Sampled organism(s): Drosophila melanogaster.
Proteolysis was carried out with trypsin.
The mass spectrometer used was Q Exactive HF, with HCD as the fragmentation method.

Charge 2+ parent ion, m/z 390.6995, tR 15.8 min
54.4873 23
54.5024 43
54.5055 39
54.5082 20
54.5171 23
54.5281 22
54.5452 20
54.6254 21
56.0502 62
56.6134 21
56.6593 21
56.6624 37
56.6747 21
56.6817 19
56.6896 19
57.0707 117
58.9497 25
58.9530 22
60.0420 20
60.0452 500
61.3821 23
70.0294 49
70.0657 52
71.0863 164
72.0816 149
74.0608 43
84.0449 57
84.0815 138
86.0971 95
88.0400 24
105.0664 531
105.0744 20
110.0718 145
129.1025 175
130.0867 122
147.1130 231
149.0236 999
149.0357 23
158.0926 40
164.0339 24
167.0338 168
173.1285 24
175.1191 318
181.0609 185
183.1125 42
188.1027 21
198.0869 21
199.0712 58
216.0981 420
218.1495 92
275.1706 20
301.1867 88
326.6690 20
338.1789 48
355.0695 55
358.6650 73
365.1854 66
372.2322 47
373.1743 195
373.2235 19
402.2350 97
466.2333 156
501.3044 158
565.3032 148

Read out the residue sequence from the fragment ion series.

The 2+ precursor ion, m/z 390.6995, has neutral mass 779.384 Da.

y series | from C-terminus | start H2O + H+ (19.018):
y1 147.1130: +128.0952 = K
y2 218.1495: +71.0365 = A
y3 365.1854: +147.0359 = M(+15.99)
y4 466.2333: +101.0479 = T
y5 565.3032: +99.0699 = V
Interval from the last y ion to the full peptide (MH+): 215.09 = tentatively N + T, or Q + S, order unknown

Combined: <gap 215.09>VTM(ox)AK. These steps give only the mass of each gap.

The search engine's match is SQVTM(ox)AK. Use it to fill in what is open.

- SQ: calculated 215.091, observed 215.09
Its calculated mass is 779.385 Da, and the precursor gives 779.384.

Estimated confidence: secure
Fragment matches: 60.05 = a1; 72.08 = imm V; 74.06 = imm T; 84.04 = imm Q-NH3; 84.08 = imm K-NH3; 129.10 = y1-H2O; 130.09 = y1-NH3; 147.11 = y1; 188.10 = a2; 198.09 = b2-H2O; 199.07 = b2-NH3; 216.10 = b2; 218.15 = y2; 301.19 = y3-CH4SO; 338.18 = y6-H2O^2; 365.19 = y3; 402.24 = y4-CH4SO; 466.23 = y4; 501.30 = y5-CH4SO; 565.30 = y5